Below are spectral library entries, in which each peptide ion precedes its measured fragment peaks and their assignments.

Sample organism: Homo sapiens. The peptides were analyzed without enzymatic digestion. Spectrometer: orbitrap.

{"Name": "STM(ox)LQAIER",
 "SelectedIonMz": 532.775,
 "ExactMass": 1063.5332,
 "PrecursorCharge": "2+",
 "m_z": [74.061, 84.045, 86.098, 98.061, 101.072, 104.054, 104.071, 116.071, 120.048, 120.081, 129.103, 136.076, 143.082, 148.043, 159.114, 161.092, 171.077, 171.150, 175.120, 183.113, 189.087, 201.124, 216.099, 218.336, 229.119, 233.132, 249.091, 254.115, 261.129, 287.133, 300.102, 304.162, 313.187, 318.112, 336.124, 370.211, 389.186, 402.248, 417.246, 419.253, 430.219, 438.737, 442.282, 449.208, 488.284, 514.287, 566.198, 598.337, 599.316, 616.342, 658.360, 694.388, 729.426, 739.416, 745.386, 785.451, 812.464, 837.496, 840.466, 865.425, 876.462, 982.536, 1000.547, 1046.542],
 "y": [43, 40, 70, 34, 51, 69, 595, 120, 126, 80, 37, 76, 142, 84, 46, 201, 32, 54, 203, 35, 194, 97, 26, 39, 25, 133, 42, 39, 50, 21, 22, 124, 28, 80, 146, 25, 50, 52, 160, 108, 21, 49, 45, 21, 528, 999, 23, 44, 140, 739, 22, 22, 930, 53, 97, 30, 540, 109, 62, 31, 288, 126, 200, 112],
 "ann": ["imm T", "imm E-H2O", "imm L/I", "", "imm Q", "imm M", "", "", "", "", "", "", "", "", "", "a2", "b2-H2O", "", "y1", "", "b2", "", "", "", "", "internal-M(ox)L-CO", "internal-TM(ox)", "", "internal-M(ox)L", "y2-NH3", "", "y2", "internal-LQA", "b3-H2O", "b3", "", "internal-M(ox)LQ", "", "y3", "", "y7-NH3++", "y7++", "", "b4", "y4", "", "", "y5-H2O", "y5-NH3", "y5", "", "", "y6", "", "", "", "y7-CH4SO", "", "", "", "y7", "", "", ""]}
Estimated probability: 99%